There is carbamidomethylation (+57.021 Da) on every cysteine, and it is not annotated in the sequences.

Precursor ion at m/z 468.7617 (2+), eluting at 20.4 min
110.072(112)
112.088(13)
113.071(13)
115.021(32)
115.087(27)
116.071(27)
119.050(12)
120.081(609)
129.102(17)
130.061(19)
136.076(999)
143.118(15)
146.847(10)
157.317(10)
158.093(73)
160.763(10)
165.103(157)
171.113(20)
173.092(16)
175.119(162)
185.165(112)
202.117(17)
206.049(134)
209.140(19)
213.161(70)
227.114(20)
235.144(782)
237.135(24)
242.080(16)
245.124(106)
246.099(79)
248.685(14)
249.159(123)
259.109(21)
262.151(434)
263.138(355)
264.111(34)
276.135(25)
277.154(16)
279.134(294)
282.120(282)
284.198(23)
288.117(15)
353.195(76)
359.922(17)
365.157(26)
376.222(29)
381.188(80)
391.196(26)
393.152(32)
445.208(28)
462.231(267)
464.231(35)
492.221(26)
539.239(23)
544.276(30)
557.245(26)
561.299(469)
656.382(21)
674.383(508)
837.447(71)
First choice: VYIVAESR (0.99)
Modifications: none | Monoisotopic mass: 935.5076 Da | Precursor mass error: +1.3 ppm | Matched intensity: 65% | Bonds covered: 7 of 7 | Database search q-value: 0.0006 | Precursor neutral mass: 935.509 Da
Fragment ions: 112.088 [immonium R-NH3]; 136.076 [immonium Y]; 143.118 [int(VA-CO)]; 158.093 [y_1-NH3]; 171.113 [int(VA)]; 175.119 [y_1]; 185.165 [int(IV-CO)]; 213.161 [int(IV)]; 235.144 [a_2]; 249.159 [int(YI-CO)]; 262.151 [y_2]; 263.138 [b_2]; 277.154 [int(YI)]; 284.198 [int(IVA)]; 288.117 [int(AES)]; 376.222 [b_3]; 391.196 [y_3]; 445.208 [y_4-NH3]; 462.231 [y_4]; 544.276 [y_5-NH3]; 561.299 [y_5]; 674.383 [y_6]; 837.447 [y_7]

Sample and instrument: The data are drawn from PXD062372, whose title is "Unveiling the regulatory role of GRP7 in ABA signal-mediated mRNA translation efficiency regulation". The origin of the sample is Arabidopsis thaliana. Sample details: material: seedlings, 3 days old; strain: Col-0; genotype: wild type (no FLAG tag); extract: anti-FLAG immunoprecipitate; method: in-gel digest, nanoLC-MS/MS Q Exactive. Enzyme: trypsin. The peptide ions were fragmented by HCD.